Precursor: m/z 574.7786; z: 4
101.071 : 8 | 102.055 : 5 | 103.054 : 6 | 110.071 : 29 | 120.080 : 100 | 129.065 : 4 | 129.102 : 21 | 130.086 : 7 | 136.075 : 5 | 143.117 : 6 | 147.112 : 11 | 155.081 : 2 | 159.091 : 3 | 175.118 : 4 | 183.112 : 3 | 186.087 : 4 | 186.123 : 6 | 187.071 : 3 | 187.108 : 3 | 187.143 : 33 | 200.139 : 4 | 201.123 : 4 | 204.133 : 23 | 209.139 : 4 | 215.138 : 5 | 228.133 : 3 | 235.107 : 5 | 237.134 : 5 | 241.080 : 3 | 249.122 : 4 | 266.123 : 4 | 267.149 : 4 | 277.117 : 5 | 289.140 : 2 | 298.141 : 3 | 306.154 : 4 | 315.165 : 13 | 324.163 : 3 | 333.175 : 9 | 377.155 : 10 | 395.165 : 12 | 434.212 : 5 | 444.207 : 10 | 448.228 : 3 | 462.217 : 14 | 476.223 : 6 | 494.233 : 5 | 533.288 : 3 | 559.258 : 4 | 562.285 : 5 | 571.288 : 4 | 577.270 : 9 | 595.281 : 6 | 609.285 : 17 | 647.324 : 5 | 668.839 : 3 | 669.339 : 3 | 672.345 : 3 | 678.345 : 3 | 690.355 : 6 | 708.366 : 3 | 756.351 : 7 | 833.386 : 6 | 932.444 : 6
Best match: EQHVTIPAHQVNADFFEEGK
Match probability: 0.99
Calculated mass: 2295.0920 Da
Precursor error: -2.9 ppm
Explained intensity: 86%
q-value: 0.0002
Annotated peaks:
- imm. Q, 101.071
- a1+, 102.055
- imm. H, 110.071
- imm. F, 120.080
- y1-H2O+, 129.102
- y1-NH3+, 130.086
- y1+, 147.112
- internal-VT-H2O, 183.112
- internal-NA, 186.087
- y2-H2O+, 186.123
- internal-AD, 187.071
- y2-NH3+, 187.108
- internal-TI-CO, 187.143
- internal-QV-CO, 200.139
- internal-VT, 201.123
- y2+, 204.133
- internal-HV-CO, 209.139
- internal-TI, 215.138
- internal-QV, 228.133
- internal-HV, 237.134
- b2-NH3+, 241.080
- internal-FE-CO, 249.122
- internal-QH, 266.123
- internal-FE, 277.117
- b5-H2O++, 289.140
- b5++, 298.141
- internal-PAH, 306.154
- y3-H2O+, 315.165
- y3+, 333.175
- b3-H2O+, 377.155
- b3+, 395.165
- internal-PAHQ, 434.212
- y4-H2O+, 444.207
- y4+, 462.217
- b4-H2O+, 476.223
- b4+, 494.233
- b10-H2O++, 562.285
- b10++, 571.288
- b5-H2O+, 577.270
- b5+, 595.281
- y5+, 609.285
- internal-PAHQVN, 647.324
- b12-H2O++, 668.839
- b12-H2O++ isotope, 669.339
- b6-H2O+, 690.355
- b6+, 708.366
- y6+, 756.351

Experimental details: The digest was prepared with trypsin. Setup: Q Exactive HF, HCD.